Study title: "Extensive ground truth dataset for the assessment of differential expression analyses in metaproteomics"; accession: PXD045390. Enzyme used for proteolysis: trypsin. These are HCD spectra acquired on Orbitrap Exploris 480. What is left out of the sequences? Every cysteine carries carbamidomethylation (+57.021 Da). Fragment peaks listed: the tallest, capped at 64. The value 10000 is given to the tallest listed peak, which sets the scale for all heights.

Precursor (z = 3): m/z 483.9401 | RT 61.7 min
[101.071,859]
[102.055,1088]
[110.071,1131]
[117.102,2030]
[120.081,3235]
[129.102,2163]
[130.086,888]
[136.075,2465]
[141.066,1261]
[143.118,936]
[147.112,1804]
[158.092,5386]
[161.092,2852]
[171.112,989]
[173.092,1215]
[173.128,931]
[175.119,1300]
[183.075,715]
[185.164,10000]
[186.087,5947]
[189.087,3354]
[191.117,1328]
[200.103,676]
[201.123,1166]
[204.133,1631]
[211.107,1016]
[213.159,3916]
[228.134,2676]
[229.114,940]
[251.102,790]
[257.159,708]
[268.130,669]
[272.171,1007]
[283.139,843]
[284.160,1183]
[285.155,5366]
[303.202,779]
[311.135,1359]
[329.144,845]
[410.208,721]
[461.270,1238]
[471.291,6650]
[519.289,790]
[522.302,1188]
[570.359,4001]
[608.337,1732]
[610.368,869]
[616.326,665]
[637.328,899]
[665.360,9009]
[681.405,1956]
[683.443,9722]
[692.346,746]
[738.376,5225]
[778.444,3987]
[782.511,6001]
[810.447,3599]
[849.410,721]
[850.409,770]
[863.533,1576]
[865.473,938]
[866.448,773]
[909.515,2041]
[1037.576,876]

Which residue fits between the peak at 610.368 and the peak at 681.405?
The gap comes to 71.037. The residue that fits is alanine (A), residue mass 71.037.

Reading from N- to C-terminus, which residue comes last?
That is lysine (K).

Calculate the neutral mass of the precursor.
By the relation M = (m/z − 1.00728) × 3, M is 1448.798 Da.

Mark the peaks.
y1 +K	147.112
y2 +G	204.133
y3 +V	303.202
y6 +AHV	610.368
y7 +A	681.405
y8 +E	810.447
y9 +V	909.515
y11 +GA	1037.576
y11++	519.289
b2 +LV	213.159
y1-H2O	129.102
y1-NH3	130.086
y5-NH3	522.302
a2	185.164
int. AGA	200.103
int. GAV	228.134
int. EAGA	329.144
imm. E	102.055
imm. H	110.071

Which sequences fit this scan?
{"LVEAGAVEAAHVVGK": "near certain"}
Apparently also in the isolation window: TSIGFGASVK (2+), giving b2 189.087, y5 461.270, y6 608.337, y7 665.360, y8 778.444, y9 865.473